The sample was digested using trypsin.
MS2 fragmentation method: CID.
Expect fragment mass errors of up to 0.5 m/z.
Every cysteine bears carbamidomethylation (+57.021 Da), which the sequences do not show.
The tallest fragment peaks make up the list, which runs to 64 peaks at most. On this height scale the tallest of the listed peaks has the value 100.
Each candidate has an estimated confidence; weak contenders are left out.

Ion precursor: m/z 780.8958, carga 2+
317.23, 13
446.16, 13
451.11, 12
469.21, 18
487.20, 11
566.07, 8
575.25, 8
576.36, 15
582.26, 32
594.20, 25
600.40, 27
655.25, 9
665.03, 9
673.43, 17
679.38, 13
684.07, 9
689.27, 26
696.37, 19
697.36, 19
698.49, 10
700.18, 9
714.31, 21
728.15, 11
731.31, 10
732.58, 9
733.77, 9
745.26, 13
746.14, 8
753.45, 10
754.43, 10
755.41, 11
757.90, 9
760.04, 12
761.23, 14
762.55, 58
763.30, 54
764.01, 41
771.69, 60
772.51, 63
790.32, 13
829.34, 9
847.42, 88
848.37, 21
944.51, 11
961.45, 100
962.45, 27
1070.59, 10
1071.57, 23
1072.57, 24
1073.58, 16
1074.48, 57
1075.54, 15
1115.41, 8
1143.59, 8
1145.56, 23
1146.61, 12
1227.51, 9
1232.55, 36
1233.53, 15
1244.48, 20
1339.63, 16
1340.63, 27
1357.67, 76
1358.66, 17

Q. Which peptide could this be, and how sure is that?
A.
#1 GSALSALNGTNEEIGK (0.99)

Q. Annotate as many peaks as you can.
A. 317.23: y_3, 446.16: y_4, 469.21: b_6-H2O, 487.20: b_6, 575.25: y_5, 582.26: b_7-H2O, 600.40: b_7, 673.43: y_13^2+, 689.27: y_6, 696.37: b_8-H2O, 714.31: b_8, 753.45: b_9-H2O, 771.69: prec-H2O^2+, 790.32: y_7, 829.34: y_8-H2O, 847.42: y_8, 848.37: y_8 M+1, 961.45: y_9, 962.45: y_9 M+1, 1074.48: y_10, 1075.54: y_10 M+1, 1115.41: b_12, 1145.56: y_11, 1146.61: y_11 M+1, 1227.51: b_13-NH3, 1232.55: y_12, 1233.53: y_12 M+1, 1244.48: b_13, 1339.63: b_14-H2O, 1340.63: b_14-NH3, 1357.67: b_14, 1358.66: b_14 M+1

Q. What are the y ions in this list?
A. y3, y4, y5, y6, y7, y8, y9, y10, y11, y12 and y13.

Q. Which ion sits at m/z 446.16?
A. m/z 446.16 represents y_4, namely the last 4 residues (EIGK), charge 1+.

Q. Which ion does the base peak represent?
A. You are looking at y_9 at m/z 961.45, which corresponds to the last 9 residues (NGTNEEIGK), charge 1+.

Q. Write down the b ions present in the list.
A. b6, b7, b8, b12, b13 and b14.